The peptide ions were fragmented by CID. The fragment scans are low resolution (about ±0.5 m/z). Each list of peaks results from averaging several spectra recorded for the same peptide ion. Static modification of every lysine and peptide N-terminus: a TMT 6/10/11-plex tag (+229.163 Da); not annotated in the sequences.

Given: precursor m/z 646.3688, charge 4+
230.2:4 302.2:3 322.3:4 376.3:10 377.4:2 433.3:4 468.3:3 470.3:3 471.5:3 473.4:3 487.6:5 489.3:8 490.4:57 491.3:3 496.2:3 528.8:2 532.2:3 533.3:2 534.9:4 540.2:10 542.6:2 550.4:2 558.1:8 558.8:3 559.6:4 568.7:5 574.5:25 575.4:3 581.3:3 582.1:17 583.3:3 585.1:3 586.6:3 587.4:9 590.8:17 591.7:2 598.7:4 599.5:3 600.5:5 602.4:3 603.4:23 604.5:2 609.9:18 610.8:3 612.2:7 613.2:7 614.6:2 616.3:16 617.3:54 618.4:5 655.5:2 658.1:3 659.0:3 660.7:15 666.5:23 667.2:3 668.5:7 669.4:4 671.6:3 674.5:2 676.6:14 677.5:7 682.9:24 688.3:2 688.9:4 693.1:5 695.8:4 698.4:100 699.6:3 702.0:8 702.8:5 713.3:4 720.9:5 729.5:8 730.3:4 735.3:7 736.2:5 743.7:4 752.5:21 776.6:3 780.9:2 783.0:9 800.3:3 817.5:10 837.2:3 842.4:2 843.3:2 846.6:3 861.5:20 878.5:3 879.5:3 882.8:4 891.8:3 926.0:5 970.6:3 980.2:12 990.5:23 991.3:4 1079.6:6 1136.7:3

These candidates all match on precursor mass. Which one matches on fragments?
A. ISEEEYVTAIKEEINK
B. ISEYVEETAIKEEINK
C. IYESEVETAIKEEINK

Best fit: A
Matches among the b and y ions: 18 for A, 15 for B and 15 for C.

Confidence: 99%
Peak labels:
m/z 376.3: y1 +K
m/z 490.4: y2 +N
m/z 603.4: y3 +I
m/z 609.9: y6^2 +KEE
m/z 666.5: y7^2 +I
m/z 702.0: y8^2 +A
m/z 752.5: y9^2 +T
m/z 817.5: b5
m/z 1079.6: b7 +YV
m/z 590.8: b8^2 +T
m/z 682.9: b10^2 +AI
m/z 926.0: b12^2 +KE
m/z 990.5: b13^2 +E
m/z 582.1: b8-18^2
m/z 617.3: b9-18^2
m/z 861.5: y5 or b11^2
m/z 377.4: y1 13C
m/z 491.3: y2 13C
m/z 604.5: y3 13C